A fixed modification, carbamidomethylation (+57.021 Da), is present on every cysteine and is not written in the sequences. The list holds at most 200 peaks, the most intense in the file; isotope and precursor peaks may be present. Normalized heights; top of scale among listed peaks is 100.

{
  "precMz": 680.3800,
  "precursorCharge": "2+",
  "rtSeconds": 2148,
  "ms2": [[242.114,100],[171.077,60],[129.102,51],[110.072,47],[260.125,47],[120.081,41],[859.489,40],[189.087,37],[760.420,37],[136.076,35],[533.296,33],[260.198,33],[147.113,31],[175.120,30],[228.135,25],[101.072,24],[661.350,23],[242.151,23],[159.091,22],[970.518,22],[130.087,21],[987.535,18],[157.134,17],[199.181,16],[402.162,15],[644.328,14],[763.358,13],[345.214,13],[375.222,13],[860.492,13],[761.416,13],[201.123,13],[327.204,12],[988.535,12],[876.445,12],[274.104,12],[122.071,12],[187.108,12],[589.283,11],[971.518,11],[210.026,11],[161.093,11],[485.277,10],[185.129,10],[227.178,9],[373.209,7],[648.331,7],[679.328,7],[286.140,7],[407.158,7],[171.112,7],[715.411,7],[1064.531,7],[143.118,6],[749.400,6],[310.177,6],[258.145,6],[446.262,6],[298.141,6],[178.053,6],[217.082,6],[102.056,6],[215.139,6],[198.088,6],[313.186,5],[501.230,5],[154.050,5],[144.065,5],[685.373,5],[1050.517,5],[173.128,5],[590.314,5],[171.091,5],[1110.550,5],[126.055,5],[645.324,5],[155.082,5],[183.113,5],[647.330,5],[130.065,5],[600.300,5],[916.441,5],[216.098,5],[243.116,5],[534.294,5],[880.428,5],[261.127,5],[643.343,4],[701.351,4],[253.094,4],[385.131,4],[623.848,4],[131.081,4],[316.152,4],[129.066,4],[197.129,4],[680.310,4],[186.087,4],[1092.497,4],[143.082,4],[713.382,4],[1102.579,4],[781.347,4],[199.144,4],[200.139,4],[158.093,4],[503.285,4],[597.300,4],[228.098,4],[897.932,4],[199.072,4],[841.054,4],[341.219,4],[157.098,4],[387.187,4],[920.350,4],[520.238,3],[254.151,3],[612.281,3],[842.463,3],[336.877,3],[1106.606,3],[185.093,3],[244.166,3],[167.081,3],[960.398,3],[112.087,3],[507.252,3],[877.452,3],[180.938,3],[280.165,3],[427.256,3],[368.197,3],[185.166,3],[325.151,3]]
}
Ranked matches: {"TSALQVVQSADLK": "99%"}
Molecular formula: C58H102N16O21
Monoisotopic mass: 1358.7405 Da
Intensity explained: 55%
Bonds covered: 11 of 12
Residues the ladder does not order: T1-S2
Marked peaks:
b3-H2O+: 242.114
b2-H2O+: 171.077
y1-H2O+: 129.102
b3+: 260.125
y8+: 859.489
b2+: 189.087
y7+: 760.420
y5+: 533.296
y2+: 260.198
y1+: 147.113
int QV: 228.135
Imm-Q: 101.072
y6+: 661.350
int LQ: 242.151
y9-NH3+: 970.518
y1-NH3+: 130.087
int AL-CO: 157.134
int QSAD: 402.162
y6-NH3+: 644.328
a4+: 345.214
y3+: 375.222
y8+ M+1: 860.492
int QVV: 327.204
int SAD: 274.104
y9-NH3+ M+1: 971.518
a2+: 161.093
y9-H2O++: 485.277
int AL: 185.129
b4+: 373.209
y4+: 446.262
int QS-H2O: 198.088
int ALQ: 313.186
int QS: 216.098
b3-H2O+ M+1: 243.116
b3+ M+1: 261.127
y6-H2O+: 643.343
int VV: 199.144
int QV-CO: 200.139
int LQV: 341.219
int SADL: 387.187
y8-NH3+: 842.463

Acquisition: Sample: Homo sapiens. Conditions of this sample: material: ejaculated spermatozoa. Cleavage enzyme: trypsin. Fragment ions were generated by HCD.